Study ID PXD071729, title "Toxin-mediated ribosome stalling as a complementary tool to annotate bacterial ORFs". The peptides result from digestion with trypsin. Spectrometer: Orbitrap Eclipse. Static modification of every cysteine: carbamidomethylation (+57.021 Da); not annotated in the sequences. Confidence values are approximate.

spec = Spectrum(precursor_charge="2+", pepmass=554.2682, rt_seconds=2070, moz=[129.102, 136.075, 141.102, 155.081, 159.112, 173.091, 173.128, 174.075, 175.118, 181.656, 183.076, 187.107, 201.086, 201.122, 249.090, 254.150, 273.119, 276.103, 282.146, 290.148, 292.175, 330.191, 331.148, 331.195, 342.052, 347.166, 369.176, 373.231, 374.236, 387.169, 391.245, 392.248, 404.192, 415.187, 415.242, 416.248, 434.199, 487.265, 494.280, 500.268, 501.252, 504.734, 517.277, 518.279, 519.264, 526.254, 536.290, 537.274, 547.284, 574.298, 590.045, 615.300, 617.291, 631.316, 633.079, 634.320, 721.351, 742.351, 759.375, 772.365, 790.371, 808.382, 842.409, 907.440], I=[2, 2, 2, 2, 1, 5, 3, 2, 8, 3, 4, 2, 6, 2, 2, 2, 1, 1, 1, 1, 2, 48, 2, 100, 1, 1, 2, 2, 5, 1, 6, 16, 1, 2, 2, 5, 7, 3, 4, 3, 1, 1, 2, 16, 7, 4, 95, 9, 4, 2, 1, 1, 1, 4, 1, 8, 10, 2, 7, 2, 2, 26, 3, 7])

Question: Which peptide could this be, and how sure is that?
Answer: EAVSSSLSGDR (99%)

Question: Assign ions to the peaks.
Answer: 808.382 y8; 721.351 y7; 634.320 y6; 175.118 y1; 907.440 y9; 434.199 y4; 201.086 b2; 173.091 a2; 183.076 b2-H2O; 547.284 y5; 369.176 b4-H2O; 790.371 y8-H2O; 290.148 y2; 282.146 b3-H2O; 347.166 y3; 617.291 y6-NH3; 273.119 y2-NH3

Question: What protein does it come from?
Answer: Delta-aminolevulinic acid dehydratase (hemB, P9WMP5), residues 213 to 223.

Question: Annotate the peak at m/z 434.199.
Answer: That's y4 at m/z 434.199, in other words the last 4 residues (SGDR), charge 1+.

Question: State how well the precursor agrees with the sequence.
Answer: The deviation from the calculated m/z of 554.2675 is +1.3 ppm.